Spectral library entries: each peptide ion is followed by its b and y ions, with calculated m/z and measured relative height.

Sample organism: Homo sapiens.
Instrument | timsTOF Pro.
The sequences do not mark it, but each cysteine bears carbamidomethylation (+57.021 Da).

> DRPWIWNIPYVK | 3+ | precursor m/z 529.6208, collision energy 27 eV
253.652 45 y4++
484.741 43 b7++
506.297 74 y4+
555.267 30 b4+
619.381 53 y5+
668.352 100 b5+
733.424 44 y6+
854.431 29 b6+
919.504 11 y7+
968.474 18 b7+
1032.588 5 y8+

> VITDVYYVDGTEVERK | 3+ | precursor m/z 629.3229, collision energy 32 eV
213.160 51 b2+
409.722 51 y7++
429.234 28 b4+
432.257 48 y3+
516.770 39 y9++
528.303 34 b5+
531.325 100 y4+
598.301 86 y10++
660.367 34 y5+
679.833 50 y11++
729.367 30 y12++
761.415 53 y6+
786.881 43 y13++
818.437 38 y7+
837.404 50 y14++
854.429 28 b7+
933.464 36 y8+
1032.532 27 y9+
1195.595 22 y10+
1358.659 21 y11+

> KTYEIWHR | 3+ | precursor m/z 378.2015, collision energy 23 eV
312.178 73 y2+
393.213 60 b3+
452.227 100 y6++
498.257 60 y3+
502.751 79 y7++
522.256 45 b4+
611.341 48 y4+
635.340 33 b5+
740.384 43 y5+
903.447 42 y6+

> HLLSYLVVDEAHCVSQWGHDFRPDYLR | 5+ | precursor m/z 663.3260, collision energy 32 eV
251.150 58 b2+
288.203 100 y2+
364.234 22 b3+
413.745 33 b7++
451.266 17 y3+
483.761 81 y7++
541.275 42 y8++
566.293 25 y4+
609.804 38 y9++
614.330 69 b5+
638.315 33 y10++
663.346 17 y5+
689.362 13 b12++
727.414 87 b6+
731.355 4 y11++
795.384 20 y12++
818.911 35 b14++
826.482 26 b7+
838.900 44 y13++
888.434 33 y14++
926.457 15 b16++
968.450 82 y15++
1040.578 16 b9+
1072.498 29 y17++